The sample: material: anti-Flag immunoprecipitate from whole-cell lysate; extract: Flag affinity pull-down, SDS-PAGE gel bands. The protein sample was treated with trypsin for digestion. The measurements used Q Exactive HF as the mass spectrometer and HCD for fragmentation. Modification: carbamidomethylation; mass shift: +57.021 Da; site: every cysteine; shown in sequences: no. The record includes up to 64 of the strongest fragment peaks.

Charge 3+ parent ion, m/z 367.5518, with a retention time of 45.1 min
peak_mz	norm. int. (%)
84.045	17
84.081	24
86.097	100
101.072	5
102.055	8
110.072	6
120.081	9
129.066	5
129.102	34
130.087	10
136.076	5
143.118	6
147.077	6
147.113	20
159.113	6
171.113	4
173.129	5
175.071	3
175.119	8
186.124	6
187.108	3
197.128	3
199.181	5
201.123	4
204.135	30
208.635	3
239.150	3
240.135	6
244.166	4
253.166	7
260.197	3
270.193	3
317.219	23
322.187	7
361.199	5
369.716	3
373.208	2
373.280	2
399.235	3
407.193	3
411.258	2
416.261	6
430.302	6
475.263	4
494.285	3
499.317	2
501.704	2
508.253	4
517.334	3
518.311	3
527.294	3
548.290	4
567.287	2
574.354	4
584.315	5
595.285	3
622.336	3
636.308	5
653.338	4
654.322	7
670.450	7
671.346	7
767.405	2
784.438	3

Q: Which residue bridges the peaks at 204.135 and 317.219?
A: For a gap of 113.084, the match is leucine or isoleucine (L/I), with residue mass 113.084.

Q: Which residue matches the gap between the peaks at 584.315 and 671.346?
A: Gap of 87.031 observed, consistent with residue mass 87.032 for serine (S).

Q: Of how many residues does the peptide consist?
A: Number of residues: 10.

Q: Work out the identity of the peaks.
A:
147.113  y1 +K
204.135  y2 +G
317.219  y3 +L
159.113  y3^2
430.302  y4 +L
517.334  y5 +S
574.354  y6 +G
494.285  y9^2 +REQ
270.193  b2 +LR
399.235  b3 +E
527.294  b4 +Q
584.315  b5 +G
671.346  b6 +S
784.438  b7 +L
129.102  y1-H2O
130.087  y1-NH3
186.124  y2-H2O
187.108  y2-NH3
499.317  y5-H2O
253.166  b2-NH3
567.287  b5-NH3
653.338  b6-H2O
654.322  b6-NH3
767.405  b7-NH3
143.118  internal-LG-CO
171.113  internal-LG
173.129  internal-SL-CO
201.123  internal-SL
84.045  E-H2O immonium
84.081  K-NH3 immonium
86.097  L/I immonium
101.072  Q immonium
102.055  E immonium

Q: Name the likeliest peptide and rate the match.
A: LREQGSLLGK (99%)

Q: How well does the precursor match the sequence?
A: The calculated m/z equals 367.5523; accordingly, the error equals -1.3 ppm.